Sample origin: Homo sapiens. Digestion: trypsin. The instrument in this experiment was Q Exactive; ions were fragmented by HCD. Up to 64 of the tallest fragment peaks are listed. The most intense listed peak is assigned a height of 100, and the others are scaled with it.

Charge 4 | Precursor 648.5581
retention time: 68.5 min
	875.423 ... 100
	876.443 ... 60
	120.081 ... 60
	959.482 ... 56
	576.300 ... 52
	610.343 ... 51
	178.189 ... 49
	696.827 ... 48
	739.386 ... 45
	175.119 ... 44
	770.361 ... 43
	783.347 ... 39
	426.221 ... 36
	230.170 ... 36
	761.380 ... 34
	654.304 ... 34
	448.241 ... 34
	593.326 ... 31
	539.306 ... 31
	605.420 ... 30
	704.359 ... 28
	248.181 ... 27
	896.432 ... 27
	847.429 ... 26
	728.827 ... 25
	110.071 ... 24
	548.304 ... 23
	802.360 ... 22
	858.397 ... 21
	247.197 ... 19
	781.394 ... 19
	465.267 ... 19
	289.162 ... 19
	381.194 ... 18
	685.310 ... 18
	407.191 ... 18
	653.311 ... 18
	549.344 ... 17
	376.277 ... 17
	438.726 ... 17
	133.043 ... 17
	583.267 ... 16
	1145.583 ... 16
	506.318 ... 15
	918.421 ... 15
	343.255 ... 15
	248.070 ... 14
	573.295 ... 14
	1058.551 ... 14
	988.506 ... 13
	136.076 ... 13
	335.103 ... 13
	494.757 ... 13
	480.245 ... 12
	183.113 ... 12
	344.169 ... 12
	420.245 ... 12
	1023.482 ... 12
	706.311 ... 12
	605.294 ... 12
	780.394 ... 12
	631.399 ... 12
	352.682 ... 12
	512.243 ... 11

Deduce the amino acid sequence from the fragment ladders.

Precursor: m/z 648.5581; charge: 4+; neutral mass: 2590.203 Da.

The y series goes from the C-terminus, and its starting value is water plus a proton (19.018):
y1 175.119: +156.101 = R
y2 289.162: +114.043 = N
y3 426.221: +137.059 = H
y4 539.306: +113.085 = L/I
y5 610.343: +71.037 = A
y6 739.386: +129.043 = E
y7 876.443: +137.057 = H
y8 1023.482: +147.039 = M(+15.99)
Taking the last y ion from MH+ leaves 1567.73 = a stretch that the mass alone does not identify

b-ion series, N-terminus onward, starting at 1.007 (a proton):
b 448.241: +447.234 = tentatively A + M(+15.99), or M + S, after taking off the terminal +229.16, order unknown
b 576.300: +128.059 = Q
b 704.359: +128.059 = Q
b 761.380: +57.021 = G
b 875.423: +114.043 = N
b 988.506: +113.083 = L/I

From b 988.506, y 1023.482 and the neutral mass: 580.23 = a stretch that the mass alone does not identify

Combined: <gap 447.234>QQGNL<gap 580.23>M(+15.99)HEALHNR. These steps give only the mass of each gap. L stands for leucine or isoleucine, which have the same mass.

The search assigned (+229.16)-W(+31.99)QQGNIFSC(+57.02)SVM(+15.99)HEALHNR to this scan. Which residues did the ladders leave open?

447.234 = (+229.16)-W(+31.99) (calculated 447.232)
580.23 = FSC(+57.02)SV (calculated 580.232)
Total: 2590.201 Da calculated, 2590.203 Da from the precursor.

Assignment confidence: fairly high, 90%
Fragment annotation:
mz,ion
175.12,y1 +R
289.16,y2 +N
426.22,y3 +H
539.31,y4 +L
610.34,y5 +A
739.39,y6 +E
876.44,y7 +H
438.73,y7 2+
1023.48,y8 +M(+15.99)
512.24,y8 2+
605.29,y10 2+ +SV
685.31,y11 2+ +C(+57.02)
728.83,y12 2+ +S
802.36,y13 2+ +F
448.24,b1 +(+229.16)-W(+31.99)
576.30,b2 +Q
704.36,b3 +Q
761.38,b4 +G
875.42,b5 +N
988.51,b6 +I
959.48,y8-CH4SO
480.25,y8-CH4SO 2+
1058.55,y9-CH4SO
1145.58,y10-CH4SO
573.30,y10-CH4SO 2+
653.31,y11-CH4SO 2+
696.83,y12-CH4SO 2+
770.36,y13-CH4SO 2+
858.40,b5-NH3
420.25,a1
548.30,a2
847.43,a5
248.07,internal SC(+57.02)
335.10,internal SC(+57.02)S
110.07,immonium H
120.08,immonium F
133.04,immonium C(cam)
230.17,tag ion